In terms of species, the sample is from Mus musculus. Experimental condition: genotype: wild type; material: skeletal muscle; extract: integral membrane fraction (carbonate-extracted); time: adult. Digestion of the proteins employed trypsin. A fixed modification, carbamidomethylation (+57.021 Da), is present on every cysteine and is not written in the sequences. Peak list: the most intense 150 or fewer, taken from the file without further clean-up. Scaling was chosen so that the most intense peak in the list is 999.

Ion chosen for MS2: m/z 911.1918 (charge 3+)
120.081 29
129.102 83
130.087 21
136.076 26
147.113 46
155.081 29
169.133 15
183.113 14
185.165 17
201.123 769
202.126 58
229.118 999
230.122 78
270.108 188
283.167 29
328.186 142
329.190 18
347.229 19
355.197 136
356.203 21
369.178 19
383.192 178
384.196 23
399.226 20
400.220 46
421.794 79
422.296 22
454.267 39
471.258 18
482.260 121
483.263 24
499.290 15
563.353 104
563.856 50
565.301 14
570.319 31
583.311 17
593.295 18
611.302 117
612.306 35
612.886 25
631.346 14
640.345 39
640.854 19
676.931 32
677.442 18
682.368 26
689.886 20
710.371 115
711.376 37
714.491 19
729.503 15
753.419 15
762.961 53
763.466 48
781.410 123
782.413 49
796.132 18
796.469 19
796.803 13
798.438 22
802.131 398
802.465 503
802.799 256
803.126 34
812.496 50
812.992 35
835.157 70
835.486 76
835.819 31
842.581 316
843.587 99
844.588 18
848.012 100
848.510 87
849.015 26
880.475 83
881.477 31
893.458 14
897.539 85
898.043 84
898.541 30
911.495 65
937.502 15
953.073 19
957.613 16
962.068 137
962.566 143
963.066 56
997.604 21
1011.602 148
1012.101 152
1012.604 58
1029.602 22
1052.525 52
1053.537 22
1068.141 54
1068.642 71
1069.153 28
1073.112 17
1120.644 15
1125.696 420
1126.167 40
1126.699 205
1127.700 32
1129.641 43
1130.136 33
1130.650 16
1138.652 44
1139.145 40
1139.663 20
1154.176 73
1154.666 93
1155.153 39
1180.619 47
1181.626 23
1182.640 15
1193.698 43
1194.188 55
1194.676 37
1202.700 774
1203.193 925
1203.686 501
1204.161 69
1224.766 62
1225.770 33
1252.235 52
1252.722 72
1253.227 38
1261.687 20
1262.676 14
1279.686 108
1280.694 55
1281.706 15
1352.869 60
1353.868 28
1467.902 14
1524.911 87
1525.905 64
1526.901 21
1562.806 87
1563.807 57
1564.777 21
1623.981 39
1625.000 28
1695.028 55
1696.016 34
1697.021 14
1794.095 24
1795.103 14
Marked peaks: 129.102 = y1-H2O, 130.087 = y1-NH3, 147.113 = y1, 155.081 = internal-PG, 201.123 = a2, 202.126 = a2+i, 229.118 = b2, 230.122 = b2+i, 270.108 = internal-PGD, 328.186 = b3, 329.190 = b3+i, 347.229 = y3, 369.178 = internal-VPGD, 383.192 = internal-PGDI, 384.196 = internal-PGDI+i, 399.226 = internal-VEVA, 400.220 = internal-VGDK, 421.794 = y7^2, 422.296 = y7^2+i, 454.267 = a5, 482.260 = b5, 483.263 = b5+i, 563.353 = y10^2, 563.856 = y10^2+i, 611.302 = internal-PGDIVE, 612.306 = internal-PGDIVE+i, 612.886 = y11^2, 676.931 = y12^2, 710.371 = b7, 711.376 = b7+i, 729.503 = y6, 762.961 = y14^2, 763.466 = y14^2+i, 802.131 = y23^3, 802.465 = y23^3+i, 802.799 = y23^3+2i, 812.496 = y15^2, 812.992 = y15^2+i, 835.157 = y24^3, 835.486 = y24^3+i, 835.819 = y24^3+2i, 842.581 = y7, 843.587 = y7+i, 844.588 = y7+2i, 848.012 = y16^2, 848.510 = y16^2+i, 849.015 = y16^2+2i, 897.539 = y17^2, 898.043 = y17^2+i, 898.541 = y17^2+2i, 953.073 = y18-H2O^2, 957.613 = y8, 962.068 = y18^2, 962.566 = y18^2+i, 963.066 = y18^2+2i, 1011.602 = y19^2, 1012.101 = y19^2+i, 1012.604 = y19^2+2i, 1068.141 = y20^2, 1068.642 = y20^2+i, 1069.153 = y20^2+2i, 1125.696 = y10, 1126.699 = y10+i, 1127.700 = y10+2i, 1154.176 = y22^2, 1193.698 = y23-H2O^2, 1202.700 = y23^2, 1203.193 = y23^2+i, 1203.686 = y23^2+2i, 1224.766 = y11, 1225.770 = y11+i, 1252.235 = y24^2, 1352.869 = y12, 1353.868 = y12+i, 1467.902 = y13, 1524.911 = y14, 1525.905 = y14+i, 1526.901 = y14+2i, 1623.981 = y15, 1695.028 = y16, 1794.095 = y17, 1795.103 = y17+i
Possible peptides: {"DIVPGDIVEVAVGDKVPADIRILSIK": 0.99}
Modifications: none
Formula: C123H211N31O38
Calculated mass: 2730.5531 Da
Precursor mass error: +0.2 ppm
Protein: Sarcoplasmic/endoplasmic reticulum calcium ATPase 1 (Atp2a1, Q8R429)
Taxon: Mus musculus
Neutral mass: 2730.554 Da
Order not fixed by the main ion series: D1-I2, P17-A18, R21-L23, S24-I25